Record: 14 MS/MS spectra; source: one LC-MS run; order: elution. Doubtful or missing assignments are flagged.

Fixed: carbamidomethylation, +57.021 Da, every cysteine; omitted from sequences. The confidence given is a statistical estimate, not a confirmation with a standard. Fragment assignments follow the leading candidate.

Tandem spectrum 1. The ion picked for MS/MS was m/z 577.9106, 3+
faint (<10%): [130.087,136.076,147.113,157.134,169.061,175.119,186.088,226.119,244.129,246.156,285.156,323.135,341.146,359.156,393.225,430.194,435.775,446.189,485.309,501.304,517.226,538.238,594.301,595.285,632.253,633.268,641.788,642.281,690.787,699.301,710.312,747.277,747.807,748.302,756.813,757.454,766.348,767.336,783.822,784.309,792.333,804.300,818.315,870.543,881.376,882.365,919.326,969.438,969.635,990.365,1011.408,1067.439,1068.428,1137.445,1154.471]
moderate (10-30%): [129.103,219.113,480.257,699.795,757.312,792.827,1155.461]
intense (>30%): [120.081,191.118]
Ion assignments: nothing assigned
Candidate sequences: no confident match
Neutral mass: 1730.710 Da

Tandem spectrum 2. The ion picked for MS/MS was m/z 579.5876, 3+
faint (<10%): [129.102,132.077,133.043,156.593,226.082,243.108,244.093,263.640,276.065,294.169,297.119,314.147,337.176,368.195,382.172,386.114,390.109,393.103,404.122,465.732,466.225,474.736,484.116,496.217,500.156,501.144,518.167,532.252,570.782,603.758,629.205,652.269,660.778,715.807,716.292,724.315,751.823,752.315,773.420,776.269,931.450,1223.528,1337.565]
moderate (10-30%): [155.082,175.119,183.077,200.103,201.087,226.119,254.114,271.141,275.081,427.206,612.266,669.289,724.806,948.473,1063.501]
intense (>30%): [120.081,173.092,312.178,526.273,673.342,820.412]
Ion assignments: nothing assigned
Candidate sequences: no peptide assigned
Neutral mass: 1735.741 Da

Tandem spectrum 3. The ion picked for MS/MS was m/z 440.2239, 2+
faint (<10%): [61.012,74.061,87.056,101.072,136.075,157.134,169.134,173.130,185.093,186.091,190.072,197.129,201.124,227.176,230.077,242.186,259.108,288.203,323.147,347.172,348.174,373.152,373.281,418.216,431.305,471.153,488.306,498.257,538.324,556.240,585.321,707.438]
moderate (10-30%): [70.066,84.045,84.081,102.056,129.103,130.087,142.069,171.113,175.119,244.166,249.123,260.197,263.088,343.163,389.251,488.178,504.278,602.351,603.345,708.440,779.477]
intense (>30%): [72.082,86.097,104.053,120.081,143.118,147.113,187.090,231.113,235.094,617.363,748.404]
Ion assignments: imm(T) = 74.06, imm(L/I) = 86.10, imm(M) = 104.05, y1 = 175.12, a2 = 235.09, b2 = 263.09, y2 = 288.20, a3 = 348.17, y3 = 389.25, y4 = 504.28, y5 = 617.36, y6 = 748.40
Candidate sequences:
  MMLDTLR (good)
PTMs: none; Calculated monoisotopic mass: 878.4354 Da; Matched intensity: 32%; Bond coverage: 6 of 6; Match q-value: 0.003; Neutral mass: 878.433 Da

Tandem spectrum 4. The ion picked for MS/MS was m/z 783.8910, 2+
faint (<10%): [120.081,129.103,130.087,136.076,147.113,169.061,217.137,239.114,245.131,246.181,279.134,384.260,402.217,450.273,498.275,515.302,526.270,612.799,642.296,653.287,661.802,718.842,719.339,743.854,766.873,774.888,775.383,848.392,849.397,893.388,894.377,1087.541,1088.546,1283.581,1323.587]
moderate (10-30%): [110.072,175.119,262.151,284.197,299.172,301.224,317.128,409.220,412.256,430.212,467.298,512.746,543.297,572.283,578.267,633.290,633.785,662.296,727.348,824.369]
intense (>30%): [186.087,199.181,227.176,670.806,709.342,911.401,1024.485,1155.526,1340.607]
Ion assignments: nothing assigned
Candidate sequences: unknown
Neutral mass: 1565.767 Da

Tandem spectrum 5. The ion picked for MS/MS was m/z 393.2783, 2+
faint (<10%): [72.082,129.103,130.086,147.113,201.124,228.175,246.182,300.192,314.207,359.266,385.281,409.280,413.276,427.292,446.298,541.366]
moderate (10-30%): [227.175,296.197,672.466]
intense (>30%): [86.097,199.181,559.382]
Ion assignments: imm(V) = 72.08, imm(L/I) = 86.10, y1-H2O = 129.10, y1-NH3 = 130.09, y1 = 147.11, a2 = 199.18, int. LS = 201.12, b2 = 227.18, y2-H2O = 228.18, y2 = 246.18, int. LLS-H2O = 296.20, int. SLV = 300.19, int. LLS = 314.21, y3 = 359.27, b4-H2O = 409.28, int. LSLV = 413.28, b4 = 427.29, y4 = 446.30, y5-H2O = 541.37, y5 = 559.38, y6 = 672.47
Candidate sequences:
  LLLSLVK (firm)
PTMs: none; Calculated monoisotopic mass: 784.5422 Da; Matched intensity: 99%; Bond coverage: 6 of 6; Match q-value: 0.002; Neutral mass: 784.542 Da

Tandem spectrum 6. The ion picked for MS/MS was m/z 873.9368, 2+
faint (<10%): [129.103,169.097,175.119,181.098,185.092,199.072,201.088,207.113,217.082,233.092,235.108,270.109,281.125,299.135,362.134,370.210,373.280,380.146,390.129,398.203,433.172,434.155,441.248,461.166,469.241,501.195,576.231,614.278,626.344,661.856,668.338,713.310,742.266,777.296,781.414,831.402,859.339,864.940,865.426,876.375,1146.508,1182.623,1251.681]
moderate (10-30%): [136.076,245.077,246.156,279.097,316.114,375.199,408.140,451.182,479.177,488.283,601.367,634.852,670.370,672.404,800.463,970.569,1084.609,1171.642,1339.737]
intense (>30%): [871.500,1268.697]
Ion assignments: nothing assigned
Candidate sequences: unidentified
Neutral mass: 1745.859 Da

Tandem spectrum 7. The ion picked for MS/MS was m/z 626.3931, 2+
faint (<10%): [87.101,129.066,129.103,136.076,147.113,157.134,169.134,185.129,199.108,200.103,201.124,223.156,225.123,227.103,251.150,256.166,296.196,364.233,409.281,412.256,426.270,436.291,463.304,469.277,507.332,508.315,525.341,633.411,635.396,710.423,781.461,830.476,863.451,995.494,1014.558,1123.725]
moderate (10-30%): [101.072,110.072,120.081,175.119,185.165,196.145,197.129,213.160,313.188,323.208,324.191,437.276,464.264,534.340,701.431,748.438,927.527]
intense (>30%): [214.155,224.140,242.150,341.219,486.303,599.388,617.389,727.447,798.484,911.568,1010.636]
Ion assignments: nothing assigned
Candidate sequences: none found
Neutral mass: 1250.772 Da

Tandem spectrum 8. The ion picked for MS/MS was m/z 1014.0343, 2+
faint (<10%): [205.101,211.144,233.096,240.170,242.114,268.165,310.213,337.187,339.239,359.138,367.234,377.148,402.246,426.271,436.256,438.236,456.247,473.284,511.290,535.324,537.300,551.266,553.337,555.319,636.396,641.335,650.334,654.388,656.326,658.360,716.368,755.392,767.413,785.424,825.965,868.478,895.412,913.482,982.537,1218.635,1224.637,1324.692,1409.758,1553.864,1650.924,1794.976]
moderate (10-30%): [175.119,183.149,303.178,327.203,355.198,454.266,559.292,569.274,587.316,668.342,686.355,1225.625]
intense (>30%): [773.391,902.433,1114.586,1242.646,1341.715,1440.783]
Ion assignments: nothing assigned
Candidate sequences: unknown
Neutral mass: 2026.054 Da

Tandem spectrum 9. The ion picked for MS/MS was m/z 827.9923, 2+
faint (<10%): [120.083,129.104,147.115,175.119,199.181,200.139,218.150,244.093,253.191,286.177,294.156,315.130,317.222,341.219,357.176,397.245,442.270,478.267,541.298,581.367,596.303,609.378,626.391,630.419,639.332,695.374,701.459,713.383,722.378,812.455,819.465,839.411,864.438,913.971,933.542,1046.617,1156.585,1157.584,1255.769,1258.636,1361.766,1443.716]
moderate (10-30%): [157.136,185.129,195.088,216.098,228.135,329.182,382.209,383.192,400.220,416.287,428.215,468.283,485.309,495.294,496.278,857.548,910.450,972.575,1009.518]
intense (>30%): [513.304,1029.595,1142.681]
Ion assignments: nothing assigned
Candidate sequences: not identified
Neutral mass: 1653.970 Da

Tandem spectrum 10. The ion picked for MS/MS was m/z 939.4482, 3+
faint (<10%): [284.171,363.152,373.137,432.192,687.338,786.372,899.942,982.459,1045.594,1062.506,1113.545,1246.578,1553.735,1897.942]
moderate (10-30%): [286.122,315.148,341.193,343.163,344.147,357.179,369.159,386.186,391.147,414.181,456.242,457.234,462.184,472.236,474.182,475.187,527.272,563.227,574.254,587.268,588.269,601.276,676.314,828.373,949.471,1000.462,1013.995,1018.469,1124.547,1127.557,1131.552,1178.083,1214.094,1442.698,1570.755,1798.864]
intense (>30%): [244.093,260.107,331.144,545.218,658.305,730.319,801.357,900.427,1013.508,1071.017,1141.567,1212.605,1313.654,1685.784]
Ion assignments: nothing assigned
Candidate sequences: unknown
Neutral mass: 2815.323 Da
A peptide near this m/z would explain some peaks: MGAMATINQVIDQETAQLVAEEMGHK (3+, m/z 939.12): b3 = 260.11, y2 = 284.17, y3 = 341.19, b4 = 391.15, b5 = 462.18, y4 = 472.24, b6 = 563.23, y5 = 601.28, b7 = 676.31, y6 = 730.32, y7 = 801.36, y8 = 900.43, y9 = 1013.51, y10 = 1141.57, y11 = 1212.61, y12 = 1313.65, y13 = 1442.70, y14 = 1570.76, y15 = 1685.78, y16 = 1798.86, y17 = 1897.94

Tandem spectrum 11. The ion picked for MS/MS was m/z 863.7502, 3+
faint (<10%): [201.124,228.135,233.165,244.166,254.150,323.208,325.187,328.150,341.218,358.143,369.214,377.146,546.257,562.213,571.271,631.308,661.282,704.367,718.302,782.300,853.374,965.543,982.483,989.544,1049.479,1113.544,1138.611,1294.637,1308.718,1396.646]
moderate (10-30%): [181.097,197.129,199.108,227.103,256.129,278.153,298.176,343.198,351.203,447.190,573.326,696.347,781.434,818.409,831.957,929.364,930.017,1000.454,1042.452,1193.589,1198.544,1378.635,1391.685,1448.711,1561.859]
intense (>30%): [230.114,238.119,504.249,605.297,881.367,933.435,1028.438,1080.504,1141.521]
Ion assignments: nothing assigned
Candidate sequences: unknown
Neutral mass: 2588.229 Da

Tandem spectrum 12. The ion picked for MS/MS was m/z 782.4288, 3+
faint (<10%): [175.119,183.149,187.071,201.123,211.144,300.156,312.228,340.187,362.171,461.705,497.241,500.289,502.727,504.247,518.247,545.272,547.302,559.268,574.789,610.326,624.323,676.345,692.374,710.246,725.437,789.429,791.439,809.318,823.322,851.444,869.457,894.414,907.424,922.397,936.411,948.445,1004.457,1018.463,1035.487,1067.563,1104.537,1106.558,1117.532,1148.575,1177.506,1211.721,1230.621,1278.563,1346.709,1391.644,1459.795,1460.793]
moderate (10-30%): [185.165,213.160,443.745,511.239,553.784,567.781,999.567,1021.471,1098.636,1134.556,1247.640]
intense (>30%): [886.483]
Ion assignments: y1 = 175.12, int. LP-CO = 183.15, a2 = 185.17, int. LP = 211.14, b2 = 213.16, b3 = 312.23, int. PLE = 340.19, y7^2 = 443.75, y8^2 = 500.29, y4 = 547.30, y5 = 676.35, y6 = 789.43, y7-NH3 = 869.46, y7 = 886.48, y8 = 999.57, y9 = 1098.64, y10 = 1211.72
Candidate sequences:
  VIVNDHNNNLLVLPLEQMLR isolated at M+1 (good)
PTMs: none; Calculated monoisotopic mass: 2343.2733 Da; Matched intensity: 53%; Bond coverage: 10 of 19; Neutral mass: 2344.265 Da (M+1 peak)

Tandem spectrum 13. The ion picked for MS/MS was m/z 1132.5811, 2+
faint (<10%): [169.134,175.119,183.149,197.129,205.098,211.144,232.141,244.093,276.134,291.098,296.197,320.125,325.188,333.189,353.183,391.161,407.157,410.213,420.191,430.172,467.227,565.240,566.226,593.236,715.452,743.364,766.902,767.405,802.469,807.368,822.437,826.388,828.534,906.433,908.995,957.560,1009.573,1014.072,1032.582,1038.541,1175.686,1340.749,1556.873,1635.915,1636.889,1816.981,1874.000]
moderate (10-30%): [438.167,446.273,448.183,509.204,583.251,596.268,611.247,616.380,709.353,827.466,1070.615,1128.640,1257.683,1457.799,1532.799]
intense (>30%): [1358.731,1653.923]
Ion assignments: nothing assigned
Candidate sequences: not identified
Neutral mass: 2263.148 Da

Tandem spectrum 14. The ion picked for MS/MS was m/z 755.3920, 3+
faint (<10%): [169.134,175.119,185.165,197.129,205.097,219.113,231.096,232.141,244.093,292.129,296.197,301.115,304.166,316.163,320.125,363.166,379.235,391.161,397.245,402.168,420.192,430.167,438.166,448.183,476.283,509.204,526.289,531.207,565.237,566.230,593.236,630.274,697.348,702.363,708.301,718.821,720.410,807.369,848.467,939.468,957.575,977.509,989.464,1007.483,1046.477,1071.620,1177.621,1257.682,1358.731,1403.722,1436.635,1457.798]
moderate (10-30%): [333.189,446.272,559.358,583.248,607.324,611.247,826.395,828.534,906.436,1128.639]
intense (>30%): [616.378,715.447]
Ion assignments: nothing assigned
Candidate sequences: unassigned
Neutral mass: 2263.154 Da

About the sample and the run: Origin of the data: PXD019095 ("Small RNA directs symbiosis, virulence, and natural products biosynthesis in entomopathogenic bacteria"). In terms of species, the sample is from Photorhabdus laumondii. Protease: trypsin. Instrument = Q Exactive.